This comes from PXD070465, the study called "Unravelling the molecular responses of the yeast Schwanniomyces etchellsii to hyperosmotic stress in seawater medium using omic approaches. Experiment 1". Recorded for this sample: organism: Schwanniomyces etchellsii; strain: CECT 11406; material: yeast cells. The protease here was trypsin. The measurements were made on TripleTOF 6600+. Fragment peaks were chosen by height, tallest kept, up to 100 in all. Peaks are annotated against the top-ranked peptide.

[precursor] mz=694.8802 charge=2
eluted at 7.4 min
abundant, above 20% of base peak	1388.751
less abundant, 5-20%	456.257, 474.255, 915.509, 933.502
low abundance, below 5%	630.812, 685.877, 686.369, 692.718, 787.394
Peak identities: 474.26 is y4 | 933.50 is y8 | 456.26 is b4 | 787.39 is b7 | 915.51 is b8 | 685.88 is parent-H2O++ | 686.37 is parent-NH3++ | 1388.75 is parent
Leading candidate: IRADPSFKPTEK (very likely)
Modified residues: none; Molecular formula: C62H101N17O19; Theoretical neutral mass: 1387.7460 Da; Error: -0.1 ppm; Explained intensity: 98%; Cleavages seen: 3 of 11; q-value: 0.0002; Observed mass: 1387.746 Da; Stretches of unproven order: I1-D4, P5-F7, P9-K12